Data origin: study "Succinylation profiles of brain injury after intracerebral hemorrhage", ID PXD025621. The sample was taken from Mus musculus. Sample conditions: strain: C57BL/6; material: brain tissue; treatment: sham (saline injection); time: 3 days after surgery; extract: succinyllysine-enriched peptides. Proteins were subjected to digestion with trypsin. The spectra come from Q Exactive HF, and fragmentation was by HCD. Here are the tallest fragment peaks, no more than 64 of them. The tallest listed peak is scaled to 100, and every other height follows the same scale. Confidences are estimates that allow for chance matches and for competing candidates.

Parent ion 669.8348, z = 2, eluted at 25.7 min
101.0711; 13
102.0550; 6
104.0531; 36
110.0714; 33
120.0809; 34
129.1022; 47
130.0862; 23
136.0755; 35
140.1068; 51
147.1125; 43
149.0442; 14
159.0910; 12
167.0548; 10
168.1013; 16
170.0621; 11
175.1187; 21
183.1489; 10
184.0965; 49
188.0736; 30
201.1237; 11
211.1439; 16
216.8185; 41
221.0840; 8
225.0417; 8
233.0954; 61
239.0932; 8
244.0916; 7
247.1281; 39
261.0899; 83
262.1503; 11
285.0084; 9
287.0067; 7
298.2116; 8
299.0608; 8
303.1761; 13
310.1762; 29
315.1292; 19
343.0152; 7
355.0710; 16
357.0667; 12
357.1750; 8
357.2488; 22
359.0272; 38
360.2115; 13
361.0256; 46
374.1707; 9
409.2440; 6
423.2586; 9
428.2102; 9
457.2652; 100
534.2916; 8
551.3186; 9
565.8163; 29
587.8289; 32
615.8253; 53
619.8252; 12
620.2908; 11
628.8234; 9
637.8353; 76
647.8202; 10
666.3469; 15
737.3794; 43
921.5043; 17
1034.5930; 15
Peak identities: y1 +K = 147.1125, y2 +Y = 310.1762, y3 +L = 423.2586, y4 +Q = 551.3186, y5 +D = 666.3469, y6 +A = 737.3794, b2 +ME = 261.0899, b3 +L = 374.1707, y1-H2O = 129.1022, y1-NH3 = 130.0862, y4-NH3 = 534.2916, a2 = 233.0954, internal ADQ = 315.1292, internal DQL = 357.1750, internal ADQL = 428.2102, imm. Q = 101.0711, imm. E = 102.0550, imm. M = 104.0531, imm. Y = 136.0755
Likeliest peptide: MELK(succ)ADQLYK (0.99)
Formula: C59H95N13O20S
Mass error: +1.0 ppm
Intensity explained: 33%
Neutral mass: 1337.655 Da